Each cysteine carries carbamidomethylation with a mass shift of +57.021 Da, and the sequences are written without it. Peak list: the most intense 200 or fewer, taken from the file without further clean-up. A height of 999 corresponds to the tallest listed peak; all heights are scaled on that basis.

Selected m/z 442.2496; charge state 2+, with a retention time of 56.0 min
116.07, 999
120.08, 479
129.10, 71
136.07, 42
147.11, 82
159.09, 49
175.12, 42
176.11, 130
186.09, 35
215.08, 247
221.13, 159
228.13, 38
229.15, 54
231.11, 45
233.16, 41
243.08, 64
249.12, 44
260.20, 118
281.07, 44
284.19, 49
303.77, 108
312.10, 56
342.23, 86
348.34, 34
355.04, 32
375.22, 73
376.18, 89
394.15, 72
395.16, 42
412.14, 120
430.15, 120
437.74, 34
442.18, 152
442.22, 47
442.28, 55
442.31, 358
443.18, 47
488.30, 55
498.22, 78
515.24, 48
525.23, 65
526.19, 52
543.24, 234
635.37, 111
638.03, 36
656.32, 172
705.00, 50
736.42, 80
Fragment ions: y1 at 147.11 | y2 at 260.20 | y3 at 375.22 | y4 at 488.30 | y5 at 635.37 | y6 at 736.42 | b2 at 249.12 | y1-H2O at 129.10 | b2-H2O at 231.11 | a2 at 221.13 | int. FID at 376.18 | F immonium at 120.08
Call: FTFIDLK [99%]
Modifications: none
Formula: C44H66N8O11
Precursor mass error: -0.5 ppm
Explained intensity: 26%
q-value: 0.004
Neutral mass: 882.485 Da
Cleavage: one end was not made by the enzyme
Order not fixed by the main ion series: none

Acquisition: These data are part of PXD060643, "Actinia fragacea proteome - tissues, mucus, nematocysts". The sample derives from Actinia fragacea. Proteome survey of the sea anemone Actinia fragacea, comparing the venomous nematocyst extract with four tissues (acrorhagi, tentacles, mesenteric filaments, column) and mucus secretion. Nematocysts were isolated from pooled tentacles of specimen batches, and tissues and mucus were dissected from three specimens, to catalogue toxins, antimicrobial peptides and other bioactive proteins. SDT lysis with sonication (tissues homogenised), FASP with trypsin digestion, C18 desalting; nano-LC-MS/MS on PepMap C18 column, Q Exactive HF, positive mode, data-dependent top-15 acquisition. Enzyme: trypsin. Fragmentation was carried out by HCD, with Q Exactive HF as the instrument.